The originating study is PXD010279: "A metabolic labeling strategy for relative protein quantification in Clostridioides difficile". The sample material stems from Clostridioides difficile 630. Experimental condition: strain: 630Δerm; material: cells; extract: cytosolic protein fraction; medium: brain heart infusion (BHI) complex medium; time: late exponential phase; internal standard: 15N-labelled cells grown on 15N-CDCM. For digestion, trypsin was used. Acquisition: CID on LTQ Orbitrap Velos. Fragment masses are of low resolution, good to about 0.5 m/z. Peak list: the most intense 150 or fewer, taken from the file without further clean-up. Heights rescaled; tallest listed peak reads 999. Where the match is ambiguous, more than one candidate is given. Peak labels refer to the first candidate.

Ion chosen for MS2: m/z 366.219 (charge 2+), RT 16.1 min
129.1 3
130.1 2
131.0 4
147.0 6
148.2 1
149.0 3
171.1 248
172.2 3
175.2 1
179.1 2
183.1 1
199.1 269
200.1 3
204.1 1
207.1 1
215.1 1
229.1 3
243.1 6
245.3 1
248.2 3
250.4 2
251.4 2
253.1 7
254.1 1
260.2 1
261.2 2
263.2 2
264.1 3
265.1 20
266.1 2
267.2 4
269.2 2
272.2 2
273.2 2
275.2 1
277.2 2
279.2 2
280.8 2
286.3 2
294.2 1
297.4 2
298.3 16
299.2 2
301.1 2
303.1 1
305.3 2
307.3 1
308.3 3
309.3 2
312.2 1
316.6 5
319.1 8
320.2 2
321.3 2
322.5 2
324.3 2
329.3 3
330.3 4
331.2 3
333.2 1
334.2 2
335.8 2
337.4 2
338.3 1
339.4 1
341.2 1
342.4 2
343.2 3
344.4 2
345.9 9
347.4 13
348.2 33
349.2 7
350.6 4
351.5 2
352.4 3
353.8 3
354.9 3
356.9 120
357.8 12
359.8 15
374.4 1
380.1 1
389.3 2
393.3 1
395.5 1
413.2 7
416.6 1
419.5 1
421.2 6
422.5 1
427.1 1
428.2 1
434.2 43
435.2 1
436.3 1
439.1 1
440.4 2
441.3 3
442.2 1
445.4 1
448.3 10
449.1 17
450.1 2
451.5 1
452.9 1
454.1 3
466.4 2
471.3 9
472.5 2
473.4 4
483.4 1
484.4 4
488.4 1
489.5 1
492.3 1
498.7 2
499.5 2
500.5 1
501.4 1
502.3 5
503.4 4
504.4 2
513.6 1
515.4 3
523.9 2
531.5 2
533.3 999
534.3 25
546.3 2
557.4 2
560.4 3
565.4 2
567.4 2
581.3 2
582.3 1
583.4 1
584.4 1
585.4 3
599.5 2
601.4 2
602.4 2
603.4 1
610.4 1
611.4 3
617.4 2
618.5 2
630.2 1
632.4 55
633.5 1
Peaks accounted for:
  434.2 y4
  533.3 y5
  632.4 y6
  199.1 b2
  171.1 a2
  356.9 p-H2O++
  435.2 y4 iso1
  534.3 y5 iso1
  633.5 y6 iso1
Ranking:
* VVVDATK 99%
PTMs: none
Elemental formula: C32H58N8O11
Calculated mass: 730.4225 Da
Matched intensity: 80%
Backbone bonds with an ion: 3 of 6
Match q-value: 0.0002
Protein's organism: Clostridioides difficile
Observed mass: 730.423 Da
Residues whose order the peaks leave open: D4-K7